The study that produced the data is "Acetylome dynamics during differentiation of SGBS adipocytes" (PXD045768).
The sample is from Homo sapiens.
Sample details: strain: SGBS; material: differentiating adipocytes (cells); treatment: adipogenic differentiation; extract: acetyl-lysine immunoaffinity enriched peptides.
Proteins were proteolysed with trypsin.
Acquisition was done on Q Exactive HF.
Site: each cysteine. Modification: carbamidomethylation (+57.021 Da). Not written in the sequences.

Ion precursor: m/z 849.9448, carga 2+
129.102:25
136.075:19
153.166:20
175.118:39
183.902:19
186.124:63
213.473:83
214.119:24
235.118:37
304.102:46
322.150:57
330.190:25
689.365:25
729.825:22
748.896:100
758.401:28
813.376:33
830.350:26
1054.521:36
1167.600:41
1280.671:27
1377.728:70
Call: SPHPLLQLSYTATDR
ID confidence: 90%
Mods: none
Molecular formula: C75H119N21O24
Monoisotopic mass: 1697.8737 Da
Matched intensity: 56%
Backbone bonds with an ion: 6 of 14
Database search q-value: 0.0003
Species: Homo sapiens
Measured neutral mass: 1697.875 Da
Peptide ends: one end was not made by the enzyme
Order taken from the database: S1-H3, Q7-L8, S9-D14
Peak assignments: 175.12 is y1 | 813.38 is y7 | 1054.52 is y9 | 1167.60 is y10 | 1280.67 is y11 | 1377.73 is y12 | 689.37 is y12++ | 322.15 is b3 | 748.90 is y13-H2O++ | 235.12 is internal-PH | 136.08 is imm(Y)